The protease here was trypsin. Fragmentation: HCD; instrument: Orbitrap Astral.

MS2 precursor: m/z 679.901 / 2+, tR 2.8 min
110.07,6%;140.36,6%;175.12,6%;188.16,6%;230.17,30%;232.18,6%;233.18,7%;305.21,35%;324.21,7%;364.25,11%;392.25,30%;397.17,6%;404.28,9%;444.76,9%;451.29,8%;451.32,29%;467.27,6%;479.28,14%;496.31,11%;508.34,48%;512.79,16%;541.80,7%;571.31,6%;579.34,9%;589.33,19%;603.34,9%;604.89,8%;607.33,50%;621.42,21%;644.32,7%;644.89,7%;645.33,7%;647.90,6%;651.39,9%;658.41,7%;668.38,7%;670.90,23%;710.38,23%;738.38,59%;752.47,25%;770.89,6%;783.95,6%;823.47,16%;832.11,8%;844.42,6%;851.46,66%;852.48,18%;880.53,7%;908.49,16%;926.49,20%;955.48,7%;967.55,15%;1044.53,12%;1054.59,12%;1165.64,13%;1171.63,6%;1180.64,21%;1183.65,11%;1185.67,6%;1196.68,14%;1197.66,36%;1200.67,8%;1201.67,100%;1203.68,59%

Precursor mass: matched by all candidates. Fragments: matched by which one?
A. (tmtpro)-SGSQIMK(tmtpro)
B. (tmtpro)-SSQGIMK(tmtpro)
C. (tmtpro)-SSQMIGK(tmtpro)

Answer: C, (tmtpro)-SSQMIGK(tmtpro).

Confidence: 99%
Fragment ions: 305.21 = cleaved tag, 364.25 = a1, 392.25 = b1, 451.29 = a2, 451.32 = y1, 479.28 = b2, 508.34 = y2, 579.34 = a3, 589.33 = b3-H2O, 607.33 = b3, 621.42 = y3, 670.90 = parent-H2O++, 710.38 = a4, 738.38 = b4, 752.47 = y4, 851.46 = b5, 880.53 = y5, 908.49 = b6, 967.55 = y6